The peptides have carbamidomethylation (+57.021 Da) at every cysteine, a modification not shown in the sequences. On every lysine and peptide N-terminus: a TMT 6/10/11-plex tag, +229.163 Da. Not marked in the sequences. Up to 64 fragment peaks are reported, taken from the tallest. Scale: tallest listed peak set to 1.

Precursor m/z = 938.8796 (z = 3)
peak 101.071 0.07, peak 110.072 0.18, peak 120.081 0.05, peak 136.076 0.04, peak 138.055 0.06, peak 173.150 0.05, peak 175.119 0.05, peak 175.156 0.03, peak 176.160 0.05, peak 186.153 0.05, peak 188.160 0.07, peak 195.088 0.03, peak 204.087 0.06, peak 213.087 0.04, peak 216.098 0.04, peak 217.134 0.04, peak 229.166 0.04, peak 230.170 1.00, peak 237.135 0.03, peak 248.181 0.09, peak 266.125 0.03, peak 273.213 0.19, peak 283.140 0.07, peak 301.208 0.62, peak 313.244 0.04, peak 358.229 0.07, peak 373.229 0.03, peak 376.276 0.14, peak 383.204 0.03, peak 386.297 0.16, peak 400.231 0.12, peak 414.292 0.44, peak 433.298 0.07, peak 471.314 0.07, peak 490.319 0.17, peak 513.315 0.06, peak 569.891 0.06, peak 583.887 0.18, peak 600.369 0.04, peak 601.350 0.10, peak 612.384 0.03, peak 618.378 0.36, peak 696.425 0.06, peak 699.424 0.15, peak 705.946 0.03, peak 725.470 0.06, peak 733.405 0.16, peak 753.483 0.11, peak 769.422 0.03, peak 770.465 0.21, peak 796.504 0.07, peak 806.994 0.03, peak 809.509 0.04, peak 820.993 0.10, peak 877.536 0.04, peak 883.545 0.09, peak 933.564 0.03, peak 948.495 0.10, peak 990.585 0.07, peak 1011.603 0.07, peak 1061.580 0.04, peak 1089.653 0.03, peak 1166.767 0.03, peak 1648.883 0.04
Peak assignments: y1+ = 376.276, y2+ = 433.298, y3+ = 490.319, y4+ = 618.378, y5+ = 733.405, y7+ = 948.495, y8+ = 1061.580, y13+ = 1648.883, b1+ = 301.208, b2+ = 414.292, b5+ = 696.425, b6+ = 809.509, b7+ = 1166.767, b7++ = 583.887, b9++ = 705.946, b10++ = 770.465, b11++ = 820.993, b12++ = 877.536, y4-H2O+ = 600.369, y4-NH3+ = 601.350, a1+ = 273.213, a2+ = 386.297, SQ internal = 216.098, PGQ internal = 283.140, PGQLK internal = 753.483, immonium Q = 101.071, immonium F = 120.081, whole tag = 230.170
Match: ALPGQLKPFETLLSQN[+0.9840]QGGK, probability 99%
Mods: deamidation on N16
Molecular formula: C119[13C]12H215N28[15N]3O36
Mass error: -3.2 ppm
Share of listed intensity explained: 69%
Protein match: Glutathione S-transferase P (GSTP1, P09211)
Protein positions: 122-141
Species: Homo sapiens
Residues whose order the peaks leave open: P3-Q5, P8-F9, S14-Q15

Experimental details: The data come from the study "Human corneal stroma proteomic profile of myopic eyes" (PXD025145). Derived from Homo sapiens. Cross-sectional case-control study comparing the corneal stroma proteome of eyes with low versus high myopia, using lenticules removed during small incision lenticule extraction surgery. Nine eyes per group were pooled into three mixtures per group, labelled with TMT and analysed together in one multiplex split into fractions; key proteins were validated by PRM. Sample conditions: run type: fraction series; material: corneal stroma tissue (surgical lenticule); clinical group: myopia; tmt channels: low myopia (3 pools) and high myopia (3 pools); fraction: fraction 14. Protease: trypsin. The instrument in this experiment was Q Exactive; ions were fragmented by HCD.